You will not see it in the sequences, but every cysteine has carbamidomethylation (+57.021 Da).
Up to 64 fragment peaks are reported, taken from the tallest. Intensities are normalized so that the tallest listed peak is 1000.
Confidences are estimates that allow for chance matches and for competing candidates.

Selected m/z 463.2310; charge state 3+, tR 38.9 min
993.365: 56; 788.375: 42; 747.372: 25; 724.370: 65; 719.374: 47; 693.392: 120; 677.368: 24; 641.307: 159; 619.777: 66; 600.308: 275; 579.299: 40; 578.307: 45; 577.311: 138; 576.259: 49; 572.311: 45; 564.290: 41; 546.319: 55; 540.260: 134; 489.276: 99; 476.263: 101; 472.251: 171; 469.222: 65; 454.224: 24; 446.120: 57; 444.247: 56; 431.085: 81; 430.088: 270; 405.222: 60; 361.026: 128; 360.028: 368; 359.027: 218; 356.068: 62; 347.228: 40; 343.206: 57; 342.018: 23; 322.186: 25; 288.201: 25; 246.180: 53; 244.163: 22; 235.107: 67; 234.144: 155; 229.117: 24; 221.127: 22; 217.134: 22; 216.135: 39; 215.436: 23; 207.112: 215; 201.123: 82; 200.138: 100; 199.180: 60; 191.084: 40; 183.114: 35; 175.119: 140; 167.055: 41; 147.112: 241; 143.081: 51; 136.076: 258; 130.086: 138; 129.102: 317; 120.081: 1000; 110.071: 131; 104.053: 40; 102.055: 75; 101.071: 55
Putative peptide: RVSEQFTAM(ox)FR [very high]
Modifications: oxidation on M9
Theoretical neutral mass: 1386.6714 Da
Error: -0.2 ppm
Intensity explained: 38%
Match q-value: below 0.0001
From protein: Tubulin beta chain (100114292, A0A7M7G7H9)
Explained peaks:
101.071	immonium Q
102.055	immonium E
104.053	immonium M
120.081	b2-NH3 2+
175.119	y1
322.186	y2
343.206	b3
405.222	y3-CH4SO
469.222	y3
472.251	b4
476.263	y4-CH4SO
540.260	y4
572.311	a5
577.311	y5-CH4SO
600.308	b5
641.307	y5
747.372	b6
788.375	y6

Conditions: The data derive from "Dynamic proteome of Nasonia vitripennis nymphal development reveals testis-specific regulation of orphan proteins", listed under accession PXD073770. Material from Nasonia vitripennis was analysed. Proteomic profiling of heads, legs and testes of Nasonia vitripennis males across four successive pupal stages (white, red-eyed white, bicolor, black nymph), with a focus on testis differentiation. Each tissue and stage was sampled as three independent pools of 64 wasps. Cleavage enzyme: trypsin. Instrument: Q Exactive HF.